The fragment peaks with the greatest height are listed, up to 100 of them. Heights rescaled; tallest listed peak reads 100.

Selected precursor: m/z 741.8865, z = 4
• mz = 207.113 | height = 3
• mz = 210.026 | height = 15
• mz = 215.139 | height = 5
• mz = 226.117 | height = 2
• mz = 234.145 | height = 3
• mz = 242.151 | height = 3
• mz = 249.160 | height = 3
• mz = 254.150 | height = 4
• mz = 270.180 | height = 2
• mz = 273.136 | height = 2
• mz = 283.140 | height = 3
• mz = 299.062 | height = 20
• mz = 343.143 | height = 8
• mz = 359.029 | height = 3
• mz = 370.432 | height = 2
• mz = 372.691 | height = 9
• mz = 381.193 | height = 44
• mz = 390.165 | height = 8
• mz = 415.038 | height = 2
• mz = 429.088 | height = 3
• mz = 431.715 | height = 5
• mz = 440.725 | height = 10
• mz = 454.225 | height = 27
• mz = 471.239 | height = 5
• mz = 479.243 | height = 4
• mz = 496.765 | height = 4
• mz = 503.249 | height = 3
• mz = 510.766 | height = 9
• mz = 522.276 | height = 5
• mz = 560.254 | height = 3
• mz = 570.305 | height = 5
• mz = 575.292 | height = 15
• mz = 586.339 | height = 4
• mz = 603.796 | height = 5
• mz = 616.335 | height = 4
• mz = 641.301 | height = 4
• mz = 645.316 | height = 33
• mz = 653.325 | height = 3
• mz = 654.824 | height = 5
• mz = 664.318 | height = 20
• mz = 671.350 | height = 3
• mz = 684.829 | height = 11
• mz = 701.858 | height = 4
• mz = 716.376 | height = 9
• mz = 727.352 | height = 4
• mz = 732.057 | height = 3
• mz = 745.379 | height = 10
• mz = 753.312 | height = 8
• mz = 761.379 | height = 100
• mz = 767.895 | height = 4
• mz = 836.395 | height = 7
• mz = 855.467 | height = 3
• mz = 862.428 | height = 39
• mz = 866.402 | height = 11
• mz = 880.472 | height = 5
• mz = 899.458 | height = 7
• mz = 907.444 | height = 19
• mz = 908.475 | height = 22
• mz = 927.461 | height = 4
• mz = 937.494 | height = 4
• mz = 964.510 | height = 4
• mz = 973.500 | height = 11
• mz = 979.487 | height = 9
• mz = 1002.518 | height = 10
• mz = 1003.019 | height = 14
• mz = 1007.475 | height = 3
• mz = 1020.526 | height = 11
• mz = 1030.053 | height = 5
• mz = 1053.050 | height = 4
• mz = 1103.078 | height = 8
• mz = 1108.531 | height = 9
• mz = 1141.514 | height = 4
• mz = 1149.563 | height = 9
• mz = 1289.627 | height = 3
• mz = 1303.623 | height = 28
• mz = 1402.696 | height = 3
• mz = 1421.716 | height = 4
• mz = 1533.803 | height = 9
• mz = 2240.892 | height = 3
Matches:
* ALADHHVYLEGTLLKPNMVTPGQSSASK (0.99)
Calculated mass: 2963.5175 Da | Precursor mass error: -0.2 ppm | Matched intensity: 65% | Bonds covered: 15 of 27 | Stretches of unproven order: A1-L2, A3-H6, T12-L14, P16-M18, G22-Q23, S24-A26, S27-K28
Explained peaks:
  215.139 int TL
  234.145 y2
  283.140 int PGQ
  343.143 int PNM
  372.691 b7++
  381.193 y8++
  431.715 y9++
  454.225 b8++
  471.239 int KPNM
  479.243 y5
  510.766 b9++
  575.292 b10++
  603.796 b11++
  645.316 b6
  664.318 y7
  701.858 b13-H2O++
  716.376 y14++
  761.379 y8
  862.428 y9
  907.444 b8
  908.475 y18++
  927.461 y26+++
  964.510 y19-NH3++
  1002.518 b18++
  1003.019 b18++ iso1
  1020.526 b9
  1149.563 b10
  1289.627 b12-H2O
  1303.623 y13
  1402.696 b13-H2O
  1533.803 b14

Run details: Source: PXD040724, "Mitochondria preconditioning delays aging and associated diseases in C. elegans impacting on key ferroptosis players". The sample is from Caenorhabditis elegans. Protease: trypsin. The peptides were measured on Q Exactive.